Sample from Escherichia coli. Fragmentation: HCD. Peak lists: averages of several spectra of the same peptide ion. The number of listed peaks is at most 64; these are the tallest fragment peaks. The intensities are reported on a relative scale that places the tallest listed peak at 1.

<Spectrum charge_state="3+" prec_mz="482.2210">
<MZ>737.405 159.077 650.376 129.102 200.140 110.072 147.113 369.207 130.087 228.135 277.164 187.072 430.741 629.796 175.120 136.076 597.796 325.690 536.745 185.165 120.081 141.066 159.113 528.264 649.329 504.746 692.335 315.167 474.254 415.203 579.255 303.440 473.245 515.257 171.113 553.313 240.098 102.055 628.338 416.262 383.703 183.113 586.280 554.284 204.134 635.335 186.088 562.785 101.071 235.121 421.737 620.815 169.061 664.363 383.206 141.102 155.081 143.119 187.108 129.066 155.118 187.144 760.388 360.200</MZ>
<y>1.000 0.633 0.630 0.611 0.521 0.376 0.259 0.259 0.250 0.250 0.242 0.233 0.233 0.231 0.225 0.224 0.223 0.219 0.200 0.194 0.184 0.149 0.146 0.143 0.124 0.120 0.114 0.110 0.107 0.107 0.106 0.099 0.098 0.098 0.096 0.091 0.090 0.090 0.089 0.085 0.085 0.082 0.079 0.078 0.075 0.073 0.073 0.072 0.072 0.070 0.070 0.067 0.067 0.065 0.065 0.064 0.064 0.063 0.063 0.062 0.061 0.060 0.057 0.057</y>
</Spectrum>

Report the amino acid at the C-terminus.
It is arginine (R).

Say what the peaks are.
| m/z | ion |
|---|---|
| 175.12 | y1+ +R |
| 579.26 | y4+ +EQM[+15.9949] |
| 692.34 | y5+ +I |
| 415.20 | y6++ +H |
| 536.75 | y8++ +NE |
| 586.28 | y9++ +V |
| 629.80 | y10++ +S |
| 187.07 | b2+ +DA |
| 515.26 | y4-CH4SO+ |
| 628.34 | y5-CH4SO+ |
| 383.21 | y6-CH4SO++ |
| 504.75 | y8-CH4SO++ |
| 554.28 | y9-CH4SO++ |
| 597.80 | y10-CH4SO++ |
| 169.06 | b2-H2O+ |
| 159.08 | a2+ |
| 101.07 | imm Q |
| 102.06 | imm E |
| 110.07 | imm H |

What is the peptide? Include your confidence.
DASVNEHIEQM[+15.9949]R
Confidence in the match: 99%

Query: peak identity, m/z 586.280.
Assignment for m/z 586.280: y9++, i.e. the last 9 residues (VNEHIEQMR), charge 2+.

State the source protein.
UvrABC system protein B (uvrB, P0A8F8), residues 112 to 123.

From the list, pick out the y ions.
y1, y4, y5, y6, y8, y9 and y10.

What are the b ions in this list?
b2.